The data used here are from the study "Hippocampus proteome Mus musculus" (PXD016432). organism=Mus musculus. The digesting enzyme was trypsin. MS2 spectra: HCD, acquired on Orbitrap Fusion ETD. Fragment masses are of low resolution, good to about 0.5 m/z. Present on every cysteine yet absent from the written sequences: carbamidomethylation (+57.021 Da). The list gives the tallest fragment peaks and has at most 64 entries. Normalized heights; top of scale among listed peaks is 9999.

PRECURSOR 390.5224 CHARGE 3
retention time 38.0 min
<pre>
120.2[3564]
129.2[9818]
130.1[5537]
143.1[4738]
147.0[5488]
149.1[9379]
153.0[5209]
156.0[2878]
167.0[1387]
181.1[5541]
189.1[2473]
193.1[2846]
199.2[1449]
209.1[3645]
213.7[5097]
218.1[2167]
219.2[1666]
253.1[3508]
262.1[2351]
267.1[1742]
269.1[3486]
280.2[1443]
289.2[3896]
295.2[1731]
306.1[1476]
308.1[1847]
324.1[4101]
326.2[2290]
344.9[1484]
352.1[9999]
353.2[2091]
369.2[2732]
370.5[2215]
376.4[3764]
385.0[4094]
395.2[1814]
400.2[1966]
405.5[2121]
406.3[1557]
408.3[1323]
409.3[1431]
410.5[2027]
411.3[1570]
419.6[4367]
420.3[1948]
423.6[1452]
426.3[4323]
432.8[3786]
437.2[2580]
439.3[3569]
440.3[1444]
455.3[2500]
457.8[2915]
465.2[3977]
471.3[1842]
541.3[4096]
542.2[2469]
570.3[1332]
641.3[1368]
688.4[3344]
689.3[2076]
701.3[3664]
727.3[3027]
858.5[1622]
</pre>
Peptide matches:
1. (+43.01)-HMGLFDHAAK - 80%
Precursor neutral mass: 1168.545 Da
Fragment annotation: imm. F = 120.2, y1 = 147.0, a1 = 153.0, b1 = 181.1, y4^2+ = 213.7, y2 = 218.1, y3 = 289.2, b5-H2O^2+ = 306.1, y6^2+ = 344.9, b3 = 369.2, y4-H2O = 408.3, y4 = 426.3, y5 = 541.3, y6 = 688.4, y8 = 858.5